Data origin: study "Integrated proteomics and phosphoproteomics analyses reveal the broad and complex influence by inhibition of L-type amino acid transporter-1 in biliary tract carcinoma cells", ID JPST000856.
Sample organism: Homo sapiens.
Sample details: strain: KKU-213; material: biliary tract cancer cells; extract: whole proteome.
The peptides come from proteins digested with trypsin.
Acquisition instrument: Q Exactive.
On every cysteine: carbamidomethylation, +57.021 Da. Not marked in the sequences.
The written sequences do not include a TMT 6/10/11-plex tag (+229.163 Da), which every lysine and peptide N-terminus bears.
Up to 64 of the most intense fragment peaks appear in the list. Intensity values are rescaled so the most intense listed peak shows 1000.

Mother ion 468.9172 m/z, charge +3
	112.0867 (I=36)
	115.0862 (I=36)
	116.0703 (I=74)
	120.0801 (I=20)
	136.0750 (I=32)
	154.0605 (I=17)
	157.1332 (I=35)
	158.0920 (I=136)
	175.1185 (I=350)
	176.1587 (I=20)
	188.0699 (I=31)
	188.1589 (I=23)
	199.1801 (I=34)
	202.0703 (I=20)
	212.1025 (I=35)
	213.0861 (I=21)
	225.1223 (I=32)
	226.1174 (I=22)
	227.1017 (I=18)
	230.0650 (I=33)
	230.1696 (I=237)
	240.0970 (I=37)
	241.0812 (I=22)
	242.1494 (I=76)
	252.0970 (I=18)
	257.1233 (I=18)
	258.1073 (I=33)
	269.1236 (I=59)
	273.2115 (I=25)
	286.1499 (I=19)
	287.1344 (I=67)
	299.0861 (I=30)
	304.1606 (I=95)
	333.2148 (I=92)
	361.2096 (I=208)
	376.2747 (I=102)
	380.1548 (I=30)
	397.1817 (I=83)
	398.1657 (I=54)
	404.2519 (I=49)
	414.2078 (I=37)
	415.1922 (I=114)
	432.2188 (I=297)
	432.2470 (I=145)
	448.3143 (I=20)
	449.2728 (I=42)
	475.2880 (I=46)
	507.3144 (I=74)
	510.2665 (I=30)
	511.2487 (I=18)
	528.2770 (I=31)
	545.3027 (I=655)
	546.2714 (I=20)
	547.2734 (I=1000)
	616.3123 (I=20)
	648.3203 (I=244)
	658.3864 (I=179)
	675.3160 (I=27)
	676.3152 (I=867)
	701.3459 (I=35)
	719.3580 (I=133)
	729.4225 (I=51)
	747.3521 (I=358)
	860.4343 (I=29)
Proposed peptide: MADEAILQER, probability 99%
Mods: only the fixed ones
Calculated monoisotopic mass: 1403.7282 Da
Error: +1.1 ppm
Explained intensity: 81%
Bonds covered: 9 of 9
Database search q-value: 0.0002
Taxon: Homo sapiens
Order not shown by the fragments: none
Peak assignments: 175.1185 = y1, 304.1606 = y2, 432.2188 = y3, 545.3027 = y4, 658.3864 = y5, 729.4225 = y6, 361.2096 = b1, 432.2470 = b2, 547.2734 = b3, 676.3152 = b4, 747.3521 = b5, 860.4343 = b6, 158.0920 = y1-NH3, 286.1499 = y2-H2O, 287.1344 = y2-NH3, 414.2078 = y3-H2O, 415.1922 = y3-NH3, 528.2770 = y4-NH3, 333.2148 = a1, 404.2519 = a2, 648.3203 = a4, 719.3580 = a5, 240.0970 = internal QE-H2O, 242.1494 = internal LQ, 258.1073 = internal QE, 112.0867 = R-NH3 immonium, 230.1696 = whole tag